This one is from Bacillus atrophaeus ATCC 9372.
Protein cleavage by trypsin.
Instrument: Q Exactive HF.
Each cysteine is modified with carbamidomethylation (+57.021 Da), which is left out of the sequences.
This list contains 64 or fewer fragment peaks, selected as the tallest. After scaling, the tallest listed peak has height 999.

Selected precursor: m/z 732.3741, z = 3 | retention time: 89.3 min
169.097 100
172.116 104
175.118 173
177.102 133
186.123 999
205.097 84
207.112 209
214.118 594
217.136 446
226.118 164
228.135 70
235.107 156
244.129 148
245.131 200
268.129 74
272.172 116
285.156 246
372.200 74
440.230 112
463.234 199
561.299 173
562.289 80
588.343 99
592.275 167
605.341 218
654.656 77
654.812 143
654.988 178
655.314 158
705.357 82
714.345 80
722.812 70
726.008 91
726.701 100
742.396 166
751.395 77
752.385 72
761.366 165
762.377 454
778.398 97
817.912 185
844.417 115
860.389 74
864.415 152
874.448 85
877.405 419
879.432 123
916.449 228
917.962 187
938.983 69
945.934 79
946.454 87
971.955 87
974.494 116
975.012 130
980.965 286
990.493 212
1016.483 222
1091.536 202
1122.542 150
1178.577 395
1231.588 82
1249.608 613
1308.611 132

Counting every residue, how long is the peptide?
It has 19 residues.

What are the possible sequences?
GFDKLINVWGADHHGYIPR (0.99)

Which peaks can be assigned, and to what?
175.118 -> y1+ | 177.102 -> a2+ | 205.097 -> b2+ | 272.172 -> y2+ | 440.230 -> y7++ | 561.299 -> b5+ | 605.341 -> y5+ | 654.812 -> y11++ | 655.314 -> y11++ iso1 | 726.701 -> parent-NH3+++ | 742.396 -> y6+ | 761.366 -> y13++ | 817.912 -> y14++ | 874.448 -> y15++ | 1122.542 -> y10+ | 1308.611 -> y11+
Likely interfering peptide: NVASTLDGLEGQMK [z=2] - 214.118 -> b2+ | 285.156 -> b3+ | 463.234 -> y4+ | 592.275 -> y5+ | 705.357 -> y6+ | 762.377 -> y7+ | 877.405 -> y8+ | 990.493 -> y9+ | 1091.536 -> y10+ | 1249.608 -> y12+